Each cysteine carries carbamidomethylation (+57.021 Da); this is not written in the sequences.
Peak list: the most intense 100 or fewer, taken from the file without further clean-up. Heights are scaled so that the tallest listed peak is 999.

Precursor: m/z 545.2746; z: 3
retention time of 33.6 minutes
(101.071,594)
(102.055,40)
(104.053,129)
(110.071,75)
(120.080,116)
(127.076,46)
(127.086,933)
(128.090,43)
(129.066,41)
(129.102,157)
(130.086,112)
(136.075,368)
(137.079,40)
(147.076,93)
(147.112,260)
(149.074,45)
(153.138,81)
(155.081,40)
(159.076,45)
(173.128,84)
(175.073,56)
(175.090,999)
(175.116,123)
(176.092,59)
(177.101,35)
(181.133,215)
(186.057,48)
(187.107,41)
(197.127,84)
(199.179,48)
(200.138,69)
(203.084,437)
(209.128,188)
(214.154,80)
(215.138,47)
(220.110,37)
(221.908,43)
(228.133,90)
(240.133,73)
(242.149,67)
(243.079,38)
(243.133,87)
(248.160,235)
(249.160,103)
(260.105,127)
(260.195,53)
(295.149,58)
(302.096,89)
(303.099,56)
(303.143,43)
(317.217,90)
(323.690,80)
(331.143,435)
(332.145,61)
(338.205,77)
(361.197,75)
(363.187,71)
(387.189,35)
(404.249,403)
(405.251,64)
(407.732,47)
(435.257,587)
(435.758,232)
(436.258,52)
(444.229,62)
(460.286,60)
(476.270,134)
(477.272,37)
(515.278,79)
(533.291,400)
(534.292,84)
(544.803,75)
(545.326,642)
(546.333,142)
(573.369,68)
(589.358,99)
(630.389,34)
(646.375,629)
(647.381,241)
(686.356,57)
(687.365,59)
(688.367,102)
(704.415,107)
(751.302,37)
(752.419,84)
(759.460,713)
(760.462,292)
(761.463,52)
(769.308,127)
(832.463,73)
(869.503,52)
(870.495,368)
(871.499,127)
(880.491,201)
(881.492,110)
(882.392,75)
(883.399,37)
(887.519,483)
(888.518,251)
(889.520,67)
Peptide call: SSLNHDDIYILDTK (confidence 90%)
PTMs: none | Molecular formula: C71H112N18O26 | Calculated mass: 1632.7995 Da | Bonds covered: 8 of 13 | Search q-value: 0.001 | Source protein: Villin-4 (VLN4, O65570) | Location: 160-173 | Protein's organism: Arabidopsis thaliana
Assigned peaks: y1 = 147.112 | y2 = 248.160 | y3 = 363.187 | y4 = 476.270 | y5 = 589.358 | y6 = 752.419 | b2 = 175.073 | b7 = 769.308 | b8 = 882.392 | y1-18 = 129.102 | y1-17 = 130.086 | b7-18 = 751.302 | a2 = 147.076 | imm. H = 110.071 | imm. Y = 136.075 | imm. Y+i = 137.079 | y4+i = 477.272 | b8+i = 883.399

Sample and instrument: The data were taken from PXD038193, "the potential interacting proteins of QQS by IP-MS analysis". Species: Arabidopsis thaliana. Conditions of this sample: material: anthers; time: flower stage 12-15; genotype: QQS overexpression (35S:QQS-Flag); extract: anti-FLAG immunoprecipitation. For digestion, trypsin was used. Precursors were fragmented using HCD; instrument: LTQ.